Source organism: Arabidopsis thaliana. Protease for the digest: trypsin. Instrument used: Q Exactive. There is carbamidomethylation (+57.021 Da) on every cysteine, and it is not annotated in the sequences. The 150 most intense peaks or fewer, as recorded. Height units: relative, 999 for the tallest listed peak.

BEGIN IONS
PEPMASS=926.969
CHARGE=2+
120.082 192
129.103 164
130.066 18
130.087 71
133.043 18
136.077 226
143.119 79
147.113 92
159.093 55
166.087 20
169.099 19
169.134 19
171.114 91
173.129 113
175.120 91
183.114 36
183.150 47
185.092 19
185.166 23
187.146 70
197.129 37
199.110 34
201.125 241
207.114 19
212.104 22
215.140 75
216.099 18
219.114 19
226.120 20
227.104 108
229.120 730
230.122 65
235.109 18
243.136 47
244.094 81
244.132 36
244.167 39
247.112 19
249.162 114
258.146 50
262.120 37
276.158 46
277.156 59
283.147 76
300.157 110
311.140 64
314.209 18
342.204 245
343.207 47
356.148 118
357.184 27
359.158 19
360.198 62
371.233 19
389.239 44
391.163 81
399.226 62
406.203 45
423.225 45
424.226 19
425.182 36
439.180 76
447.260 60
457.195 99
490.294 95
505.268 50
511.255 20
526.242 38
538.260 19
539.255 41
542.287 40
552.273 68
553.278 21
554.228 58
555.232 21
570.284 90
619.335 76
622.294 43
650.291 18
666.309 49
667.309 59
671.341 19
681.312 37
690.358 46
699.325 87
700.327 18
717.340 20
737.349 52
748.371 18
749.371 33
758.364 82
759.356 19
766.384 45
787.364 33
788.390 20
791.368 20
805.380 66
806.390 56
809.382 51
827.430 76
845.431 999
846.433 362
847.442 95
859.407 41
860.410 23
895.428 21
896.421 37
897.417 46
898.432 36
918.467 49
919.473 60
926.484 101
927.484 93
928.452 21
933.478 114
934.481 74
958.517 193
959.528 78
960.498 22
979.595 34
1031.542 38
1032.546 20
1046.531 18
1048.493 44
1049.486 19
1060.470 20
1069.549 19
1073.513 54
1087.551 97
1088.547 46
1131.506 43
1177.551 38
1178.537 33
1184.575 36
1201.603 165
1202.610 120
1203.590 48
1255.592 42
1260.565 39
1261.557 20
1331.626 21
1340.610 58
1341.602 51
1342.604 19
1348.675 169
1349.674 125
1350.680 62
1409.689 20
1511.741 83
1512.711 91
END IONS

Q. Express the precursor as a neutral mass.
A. 1851.923 Da, which is the difference m/z − 1.00728 multiplied by 2.

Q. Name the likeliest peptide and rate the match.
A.
#1 VEIYFNEIPEETIEK: 0.99

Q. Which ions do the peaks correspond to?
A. 147.11: y1; 276.16: y2; 389.24: y3; 490.29: y4; 619.34: y5; 748.37: y6; 845.43: y7; 958.52: y8; 1087.55: y9; 1201.60: y10; 1348.68: y11; 1511.74: y12; 229.12: b2; 342.20: b3; 505.27: b4; 766.38: b6; 895.43: b7; 129.10: y1-H2O; 130.09: y1-NH3; 258.15: y2-H2O; 371.23: y3-H2O; 827.43: y7-H2O; 1069.55: y9-H2O; 1184.58: y10-NH3; 201.13: a2; 314.21: a3; 918.47: parent-NH3²⁺; 187.15: internal TI-CO; 197.13: internal TI-H2O; 199.11: internal PE-CO; 215.14: internal TI; 216.10: internal NE-CO; 227.10: internal PE; 243.14: internal EI; 244.09: internal NE; 249.16: internal IY-CO; 262.12: internal FN; 277.16: internal IY; 283.15: internal YF-CO; 311.14: internal YF; 356.15: internal PEE; 391.16: internal FNE; 406.20: internal EIY; 424.23: internal IYF; 425.18: internal YFN; 457.20: internal PEET; 554.23: internal YFNE; 570.28: internal PEETI; 699.33: internal PEETIE; 120.08: imm(F); 136.08: imm(Y); 230.12: b2+i; 343.21: b3+i; 555.23: internal YFNE+i; 700.33: internal PEETIE+i; 846.43: y7+i; 847.44: y7+2i; 959.53: y8+i; 1088.55: y9+i; 1202.61: y10+i; 1349.67: y11+i; 1350.68: y11+2i

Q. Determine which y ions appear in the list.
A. y1, y2, y3, y4, y5, y6, y7, y8, y9, y10, y11 and y12.